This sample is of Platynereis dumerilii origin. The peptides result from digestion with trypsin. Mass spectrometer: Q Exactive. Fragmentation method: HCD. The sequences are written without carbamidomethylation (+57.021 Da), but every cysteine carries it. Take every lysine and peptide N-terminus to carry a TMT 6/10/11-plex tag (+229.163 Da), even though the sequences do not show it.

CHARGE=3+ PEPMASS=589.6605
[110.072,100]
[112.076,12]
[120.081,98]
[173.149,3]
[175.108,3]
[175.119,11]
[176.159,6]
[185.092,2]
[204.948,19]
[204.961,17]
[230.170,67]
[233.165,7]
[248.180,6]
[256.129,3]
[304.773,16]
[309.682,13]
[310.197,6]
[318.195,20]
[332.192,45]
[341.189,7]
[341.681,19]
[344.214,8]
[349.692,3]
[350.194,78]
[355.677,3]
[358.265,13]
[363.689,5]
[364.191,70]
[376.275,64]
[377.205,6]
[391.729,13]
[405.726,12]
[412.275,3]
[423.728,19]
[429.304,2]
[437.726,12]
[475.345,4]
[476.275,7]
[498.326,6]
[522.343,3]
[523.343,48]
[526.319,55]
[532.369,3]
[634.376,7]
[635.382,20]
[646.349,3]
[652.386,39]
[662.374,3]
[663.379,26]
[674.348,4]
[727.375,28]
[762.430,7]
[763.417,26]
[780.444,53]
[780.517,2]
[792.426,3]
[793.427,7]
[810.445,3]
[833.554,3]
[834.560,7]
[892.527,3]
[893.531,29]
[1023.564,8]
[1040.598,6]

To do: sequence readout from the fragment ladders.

The precursor m/z of 589.6605 at charge 3+ translates to a neutral mass of 1765.960 Da.

The y ions, taken from the C-terminus, build up from water plus a proton (19.018):
y1 376.275: +357.257 = K(+229.16)
y2 523.343: +147.068 = F
y3 652.386: +129.043 = E
y4 780.444: +128.058 = Q
y5 893.531: +113.087 = L/I
y6 1040.598: +147.067 = F
Remainder from the last y ion to MH+: 726.37 = residues not identified by this step

b ions: N-terminus first, starting mass one proton (1.007):
b1 377.205: +376.198 = M(+15.99) with the terminal +229.16
b2 476.275: +99.070 = V
b4 727.375: +251.100 = a gap (could be H + N, in either order)

Putting the steps together: M[Oxidation]V[gap 251.100]FLQEFK. This is not a full sequence. Each L may be isoleucine.

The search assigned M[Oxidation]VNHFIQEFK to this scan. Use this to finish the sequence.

251.100: NH, 251.102 by calculation
Calculated mass 1765.959 Da; observed 1765.960 Da.

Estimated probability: 0.99
Peaks accounted for: 110.072 H immonium, 120.081 F immonium, 230.170 cleaved tag, 355.677 b(4)-NH3++, 358.265 y(1)-H2O, 364.191 b(4)++, 376.275 y(1), 377.205 b(1), 412.275 b(2)-CH4SO, 437.726 b(5)++, 476.275 b(2), 523.343 y(2), 526.319 b(3)-CH4SO, 634.376 y(3)-H2O, 646.349 y(8)++, 652.386 y(3), 663.379 b(4)-CH4SO, 727.375 b(4), 762.430 y(4)-H2O, 763.417 y(4)-NH3, 780.444 y(4), 810.445 b(5)-CH4SO, 893.531 y(5), 1023.564 y(6)-NH3, 1040.598 y(6)